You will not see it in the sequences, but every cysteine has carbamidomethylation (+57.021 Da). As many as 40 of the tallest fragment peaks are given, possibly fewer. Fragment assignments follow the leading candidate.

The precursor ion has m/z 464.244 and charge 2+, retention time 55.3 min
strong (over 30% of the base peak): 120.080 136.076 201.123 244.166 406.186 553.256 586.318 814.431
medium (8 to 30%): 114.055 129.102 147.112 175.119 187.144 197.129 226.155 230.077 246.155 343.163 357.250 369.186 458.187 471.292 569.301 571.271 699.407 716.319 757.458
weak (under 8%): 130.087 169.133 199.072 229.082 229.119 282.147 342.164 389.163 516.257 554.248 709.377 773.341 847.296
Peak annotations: {"y1": 147.112, "y2": 244.166, "y3": 357.250, "y4": 471.292, "y5": 586.318, "y6": 699.407, "y7": 814.431, "b1": 114.055, "b2": 229.082, "b3": 342.164, "y1-H2O": 129.102, "y1-NH3": 130.087, "y2-H2O": 226.155, "DI-CO internal": 201.123, "DI internal": 229.119, "DN internal": 230.077, "IDN internal": 343.163, "DIDN internal": 458.187}
Candidates:
1. (+42.01)-ADIDNLPK [99%]
Formula: C40H66N10O15
Source protein: RCG48740, isoform CRA_b (Nap1l1, A6IGG8)
Location: 2-9
Organism: Rattus norvegicus
Neutral mass: 926.473 Da

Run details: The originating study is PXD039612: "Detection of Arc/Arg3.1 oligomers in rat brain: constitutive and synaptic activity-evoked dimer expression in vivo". Sample: Rattus norvegicus. Protease: trypsin. How were the spectra acquired? On Orbitrap Exploris 480, using HCD.